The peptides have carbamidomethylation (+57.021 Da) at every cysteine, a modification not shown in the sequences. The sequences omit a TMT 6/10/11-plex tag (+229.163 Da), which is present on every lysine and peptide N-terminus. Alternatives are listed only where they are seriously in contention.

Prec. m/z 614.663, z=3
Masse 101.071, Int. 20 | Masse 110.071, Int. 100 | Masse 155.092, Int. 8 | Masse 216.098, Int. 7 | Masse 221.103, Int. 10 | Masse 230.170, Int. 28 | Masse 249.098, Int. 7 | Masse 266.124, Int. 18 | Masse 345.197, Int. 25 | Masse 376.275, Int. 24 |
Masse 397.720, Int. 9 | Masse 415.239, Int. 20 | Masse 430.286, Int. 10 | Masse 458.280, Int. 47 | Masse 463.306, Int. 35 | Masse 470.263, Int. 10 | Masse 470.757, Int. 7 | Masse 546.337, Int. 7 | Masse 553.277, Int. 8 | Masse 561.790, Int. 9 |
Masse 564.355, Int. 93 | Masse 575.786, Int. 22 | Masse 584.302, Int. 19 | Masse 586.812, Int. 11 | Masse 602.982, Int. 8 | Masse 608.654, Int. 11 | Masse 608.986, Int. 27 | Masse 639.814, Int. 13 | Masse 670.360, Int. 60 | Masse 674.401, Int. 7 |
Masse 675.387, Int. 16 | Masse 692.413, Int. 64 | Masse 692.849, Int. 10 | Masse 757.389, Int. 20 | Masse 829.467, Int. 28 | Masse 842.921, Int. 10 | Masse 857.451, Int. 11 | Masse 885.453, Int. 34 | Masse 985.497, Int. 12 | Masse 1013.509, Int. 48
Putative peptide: DLPDSQQHQTSK - very high
Modified residues: only the fixed ones | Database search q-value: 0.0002 | Neutral mass: 1840.967 Da | Residues whose order the peaks leave open: P3-D4
Fragment ions:
101.071: imm Q
110.071: imm H
216.098: int SQ
230.170: tag ion
266.124: int QH
345.197: b1
376.275: y1
415.239: y5++
430.286: a2
458.280: b2
463.306: y2
470.263: y6-H2O++
470.757: y6-NH3++
546.337: y3-H2O
564.355: y3
575.786: b8++
586.812: y8++
608.654: prec-H2O+++
608.986: prec-NH3+++
639.814: b9++
670.360: b4
674.401: y4-H2O
675.387: y4-NH3
692.413: y4
692.849: y10++
757.389: b5
829.467: y5
857.451: a6
885.453: b6
1013.509: b7

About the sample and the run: This one is from Gallus gallus. Conditions of this sample: strain: specific-pathogen-free chicken; material: bursa of Fabricius; fraction: 5. The digest was prepared with trypsin. Instrument = Q Exactive Plus; fragmentation = HCD.